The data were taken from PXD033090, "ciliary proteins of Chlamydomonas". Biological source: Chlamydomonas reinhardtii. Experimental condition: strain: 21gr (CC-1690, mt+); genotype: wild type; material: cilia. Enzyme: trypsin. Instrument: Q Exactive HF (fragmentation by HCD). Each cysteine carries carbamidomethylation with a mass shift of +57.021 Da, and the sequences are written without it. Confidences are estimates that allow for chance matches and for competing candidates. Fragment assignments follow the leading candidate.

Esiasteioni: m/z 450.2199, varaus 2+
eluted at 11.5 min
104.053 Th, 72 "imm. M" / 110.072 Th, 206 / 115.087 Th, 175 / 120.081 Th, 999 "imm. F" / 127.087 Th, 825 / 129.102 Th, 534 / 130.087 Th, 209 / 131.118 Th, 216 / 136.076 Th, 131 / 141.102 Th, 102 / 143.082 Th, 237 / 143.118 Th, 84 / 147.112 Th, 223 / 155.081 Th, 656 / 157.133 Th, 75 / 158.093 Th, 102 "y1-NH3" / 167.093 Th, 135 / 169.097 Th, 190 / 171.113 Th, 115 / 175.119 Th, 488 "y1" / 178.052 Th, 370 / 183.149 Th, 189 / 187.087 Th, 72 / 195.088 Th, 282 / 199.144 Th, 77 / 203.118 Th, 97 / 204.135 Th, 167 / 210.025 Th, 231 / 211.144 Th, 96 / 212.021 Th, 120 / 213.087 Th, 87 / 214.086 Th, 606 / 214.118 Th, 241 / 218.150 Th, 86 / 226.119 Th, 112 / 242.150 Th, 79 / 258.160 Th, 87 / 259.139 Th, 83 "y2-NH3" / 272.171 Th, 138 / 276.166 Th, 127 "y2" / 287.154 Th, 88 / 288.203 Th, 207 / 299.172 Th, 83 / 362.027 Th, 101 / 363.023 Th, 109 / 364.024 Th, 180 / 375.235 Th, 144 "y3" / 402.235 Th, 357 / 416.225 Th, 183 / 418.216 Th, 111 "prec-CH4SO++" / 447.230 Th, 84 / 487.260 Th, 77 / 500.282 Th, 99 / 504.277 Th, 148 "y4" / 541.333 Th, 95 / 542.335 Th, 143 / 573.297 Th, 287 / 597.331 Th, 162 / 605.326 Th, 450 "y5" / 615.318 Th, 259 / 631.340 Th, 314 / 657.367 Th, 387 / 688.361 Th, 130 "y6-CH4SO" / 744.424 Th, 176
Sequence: FM[+15.9949]TEVTR, high
Mods: oxidation on M2
Molecular formula: C38H62N10O13S
Theoretical neutral mass: 898.4219 Da
Precursor mass error: +3.8 ppm
Bonds covered: 5 of 6
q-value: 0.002